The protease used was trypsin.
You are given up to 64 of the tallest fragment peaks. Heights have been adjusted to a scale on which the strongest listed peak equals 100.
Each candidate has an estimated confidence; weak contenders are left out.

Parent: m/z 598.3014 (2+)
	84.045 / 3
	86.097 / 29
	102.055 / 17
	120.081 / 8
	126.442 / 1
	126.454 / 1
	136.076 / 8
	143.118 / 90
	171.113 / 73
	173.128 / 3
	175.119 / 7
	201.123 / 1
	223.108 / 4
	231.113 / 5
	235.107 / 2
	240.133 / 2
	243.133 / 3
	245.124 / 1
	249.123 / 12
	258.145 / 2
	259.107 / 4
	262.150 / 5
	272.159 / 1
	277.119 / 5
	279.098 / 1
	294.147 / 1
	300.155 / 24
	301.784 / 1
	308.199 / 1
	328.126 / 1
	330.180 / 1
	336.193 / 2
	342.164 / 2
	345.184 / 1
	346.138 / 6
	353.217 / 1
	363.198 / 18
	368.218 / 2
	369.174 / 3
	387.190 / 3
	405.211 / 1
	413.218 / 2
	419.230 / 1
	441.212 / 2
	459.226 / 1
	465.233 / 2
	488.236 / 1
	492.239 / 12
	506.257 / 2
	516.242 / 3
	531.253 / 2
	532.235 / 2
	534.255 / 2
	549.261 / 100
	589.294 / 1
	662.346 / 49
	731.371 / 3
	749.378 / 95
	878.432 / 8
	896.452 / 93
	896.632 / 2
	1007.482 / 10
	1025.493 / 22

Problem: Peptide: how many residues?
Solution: Its length is 11 residues.

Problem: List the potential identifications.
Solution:
1. GLEFSLGETSR, probability 99%

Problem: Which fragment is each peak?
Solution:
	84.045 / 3 [immonium E-H2O]
	86.097 / 29 [immonium L/I]
	102.055 / 17 [immonium E]
	120.081 / 8 [immonium F]
	126.442 / 1 [n/a]
	126.454 / 1 [n/a]
	136.076 / 8 [n/a]
	143.118 / 90 [a2]
	171.113 / 73 [b2]
	173.128 / 3 [int(SL-CO)]
	175.119 / 7 [y1]
	201.123 / 1 [int(SL)]
	223.108 / 4 [n/a]
	231.113 / 5 [n/a]
	235.107 / 2 [int(FS)]
	240.133 / 2 [int(SLG-H2O)]
	243.133 / 3 [int(LE)]
	245.124 / 1 [y2-NH3]
	249.123 / 12 [int(EF-CO)]
	258.145 / 2 [int(SLG)]
	259.107 / 4 [int(EF-H2O)]
	262.150 / 5 [y2]
	272.159 / 1 [a3]
	277.119 / 5 [int(EF)]
	279.098 / 1 [n/a]
	294.147 / 1 [n/a]
	300.155 / 24 [b3]
	301.784 / 1 [n/a]
	308.199 / 1 [n/a]
	328.126 / 1 [n/a]
	330.180 / 1 [n/a]
	336.193 / 2 [n/a]
	342.164 / 2 [n/a]
	345.184 / 1 [y3-H2O]
	346.138 / 6 [n/a]
	353.217 / 1 [n/a]
	363.198 / 18 [y3]
	368.218 / 2 [n/a]
	369.174 / 3 [n/a]
	387.190 / 3 [n/a]
	405.211 / 1 [int(FSLG)]
	413.218 / 2 [n/a]
	419.230 / 1 [n/a]
	441.212 / 2 [n/a]
	459.226 / 1 [n/a]
	465.233 / 2 [n/a]
	488.236 / 1 [n/a]
	492.239 / 12 [y4]
	506.257 / 2 [a5]
	516.242 / 3 [b5-H2O]
	531.253 / 2 [y5-H2O]
	532.235 / 2 [y5-NH3]
	534.255 / 2 [b5]
	549.261 / 100 [y5]
	589.294 / 1 [precursor-H2O^2+]
	662.346 / 49 [y6]
	731.371 / 3 [y7-H2O]
	749.378 / 95 [y7]
	878.432 / 8 [y8-H2O]
	896.452 / 93 [y8]
	896.632 / 2 [n/a]
	1007.482 / 10 [y9-H2O]
	1025.493 / 22 [y9]